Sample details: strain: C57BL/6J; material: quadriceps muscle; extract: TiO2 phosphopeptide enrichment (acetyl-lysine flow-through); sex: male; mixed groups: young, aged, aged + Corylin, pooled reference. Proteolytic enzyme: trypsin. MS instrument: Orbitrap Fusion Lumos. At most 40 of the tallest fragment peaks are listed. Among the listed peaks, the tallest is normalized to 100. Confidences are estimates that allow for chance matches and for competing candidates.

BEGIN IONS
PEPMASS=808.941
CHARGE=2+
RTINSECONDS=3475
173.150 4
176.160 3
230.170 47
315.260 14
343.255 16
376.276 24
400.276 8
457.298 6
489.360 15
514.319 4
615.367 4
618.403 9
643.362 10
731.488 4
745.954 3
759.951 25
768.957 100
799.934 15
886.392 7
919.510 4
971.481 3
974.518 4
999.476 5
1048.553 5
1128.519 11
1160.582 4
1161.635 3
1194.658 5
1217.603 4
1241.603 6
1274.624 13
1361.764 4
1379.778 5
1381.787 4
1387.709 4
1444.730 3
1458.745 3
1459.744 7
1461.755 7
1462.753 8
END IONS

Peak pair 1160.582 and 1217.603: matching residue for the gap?
A difference of 57.021 is observed; it matches glycine (G), residue mass 57.021.

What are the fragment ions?
376.28 is y1 +K[TMT6plex], 489.36 is y2 +L, 618.40 is y3 +E, 731.49 is y4 +I, 974.52 is y5 +Y[Phospho], 1160.58 is y7 +GE, 1217.60 is y8 +G, 1274.62 is y9 +G, 343.26 is b1 +[TMT6plex]-I, 400.28 is b2 +G, 457.30 is b3 +G, 514.32 is b4 +G, 643.36 is b5 +E, 886.39 is b6 +Y[Phospho], 999.48 is b7 +I, 1128.52 is b8 +E, 1241.60 is b9 +L, 315.26 is a1, 615.37 is a5, 971.48 is a7, 759.95 is precursor-H3PO4^2+, 799.93 is precursor-H2O^2+, 230.17 is cleaved tag

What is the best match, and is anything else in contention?
[TMT6plex]-IGGGEY[Phospho]IELK[TMT6plex] [99%]

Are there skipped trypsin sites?
Missed sites: 0.